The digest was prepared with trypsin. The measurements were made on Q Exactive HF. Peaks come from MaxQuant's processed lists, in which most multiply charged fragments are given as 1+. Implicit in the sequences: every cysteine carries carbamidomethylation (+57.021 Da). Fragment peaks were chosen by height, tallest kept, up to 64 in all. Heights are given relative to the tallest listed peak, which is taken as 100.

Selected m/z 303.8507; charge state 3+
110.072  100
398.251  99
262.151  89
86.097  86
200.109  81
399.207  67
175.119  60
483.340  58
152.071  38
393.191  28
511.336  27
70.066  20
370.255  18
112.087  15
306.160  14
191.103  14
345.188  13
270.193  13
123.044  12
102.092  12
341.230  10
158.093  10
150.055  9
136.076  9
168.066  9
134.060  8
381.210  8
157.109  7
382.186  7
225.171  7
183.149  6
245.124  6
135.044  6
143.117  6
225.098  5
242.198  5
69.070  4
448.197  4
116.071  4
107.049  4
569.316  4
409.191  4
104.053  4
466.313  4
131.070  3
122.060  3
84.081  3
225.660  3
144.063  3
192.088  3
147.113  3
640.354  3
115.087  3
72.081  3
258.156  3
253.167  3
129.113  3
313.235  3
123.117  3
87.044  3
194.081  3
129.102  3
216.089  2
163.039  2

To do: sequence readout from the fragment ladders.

The precursor at m/z 303.8507 with charge 3+ has a neutral mass of 908.530 Da.

y series from the C-terminal end, starting value H2O + H+ (19.018):
y1 175.119: +156.101 = R
y2 262.151: +87.032 = S
y3 399.207: +137.056 = H
y5 569.316: +170.109 = a gap that fits A + V, or G + L/I (order open)
y6 640.354: +71.038 = A
Going from the last y ion to the whole peptide (MH+): 269.18 = a gap that fits L/I + R (order open)

For the b series, read from the N-terminus and start from a proton (1.007):
b2 270.193: +269.186 = a gap that fits L/I + R (order open)
b3 341.230: +71.037 = A
b4 398.251: +57.021 = G
b5 511.336: +113.085 = L/I
Subtracting water and the last b ion from MH+: 380.19 = residues not identified by this step

Result: [269.186 Da]AGLHSR, incomplete where a mass is shown. Each L may be isoleucine.

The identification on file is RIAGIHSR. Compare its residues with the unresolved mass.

The gap of 269.186 is RI, calculated 269.185.
Calculated mass 908.530 Da; observed 908.530 Da.

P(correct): 0.99
Fragment ions:
imm. H 110.07
b4 398.25
y2 262.15
imm. L/I 86.10
y3++ 200.11
y3 399.21
y1 175.12
a5 483.34
b5 511.34
a4 370.26
imm. R-NH3 112.09
y3-H2O++ 191.10
b2 270.19
b3 341.23
y1-NH3 158.09
y1-H2O 157.11
y3-NH3 382.19
y2-NH3 245.12
int. HS 225.10
a2 242.20
y5 569.32
y6 640.35
b2-NH3 253.17
a1 129.11
a3 313.24